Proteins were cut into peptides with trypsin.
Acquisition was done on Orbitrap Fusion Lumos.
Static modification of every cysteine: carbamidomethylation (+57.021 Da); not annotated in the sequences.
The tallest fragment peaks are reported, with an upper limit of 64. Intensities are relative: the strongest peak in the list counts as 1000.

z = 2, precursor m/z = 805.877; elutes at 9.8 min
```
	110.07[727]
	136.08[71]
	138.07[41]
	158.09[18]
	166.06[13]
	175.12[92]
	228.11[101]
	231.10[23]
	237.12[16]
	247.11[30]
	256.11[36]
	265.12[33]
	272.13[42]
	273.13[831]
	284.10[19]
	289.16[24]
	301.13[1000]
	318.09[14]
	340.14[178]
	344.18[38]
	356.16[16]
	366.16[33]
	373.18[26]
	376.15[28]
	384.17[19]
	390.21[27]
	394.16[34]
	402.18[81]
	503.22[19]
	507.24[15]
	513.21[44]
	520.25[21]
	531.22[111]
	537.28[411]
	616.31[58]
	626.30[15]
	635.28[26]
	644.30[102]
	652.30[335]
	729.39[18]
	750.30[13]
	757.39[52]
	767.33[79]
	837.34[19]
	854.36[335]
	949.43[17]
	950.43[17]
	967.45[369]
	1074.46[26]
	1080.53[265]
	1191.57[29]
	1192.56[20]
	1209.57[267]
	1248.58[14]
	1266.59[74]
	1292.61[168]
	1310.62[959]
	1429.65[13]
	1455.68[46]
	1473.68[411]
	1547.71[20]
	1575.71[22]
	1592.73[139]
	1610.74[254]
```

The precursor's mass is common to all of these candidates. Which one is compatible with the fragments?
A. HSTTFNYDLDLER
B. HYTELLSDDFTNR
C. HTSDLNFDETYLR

The peptide is HYTELLSDDFTNR (B). A count of matched b and y ions gives 2 for A, 18 for B and 2 for C.

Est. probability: 0.99
Peak assignments:
301.13 b2
1310.62 y11
273.13 a2
110.07 imm(H)
537.28 y4
1473.68 y12
967.45 y8
652.30 y5
854.36 y7
1209.57 y10
1080.53 y9
1610.74 p
1292.61 y11-H2O
531.22 b4
644.30 b5
175.12 y1
402.18 b3
767.33 y6
136.08 imm(Y)
616.31 a5
757.39 b6
1455.68 y12-H2O
513.21 b4-H2O
272.13 y2-NH3
344.18 internal-TEL
394.16 internal-YTE
265.12 internal-YT
247.11 internal-YT-H2O
1191.57 y10-H2O
376.15 internal-YTE-H2O
390.21 y3
373.18 y3-NH3
635.28 y5-NH3
289.16 y2
231.10 internal-TE
520.25 y4-NH3
1192.56 y10-NH3
384.17 y6(2+)
503.22 a4
837.34 y7-NH3
158.09 y1-NH3
729.39 a6
950.43 y8-H2O 13C
949.43 y8-H2O
237.12 internal-YT-CO
626.30 b5-H2O
507.24 internal-YTEL
318.09 internal-SDD
750.30 y6-NH3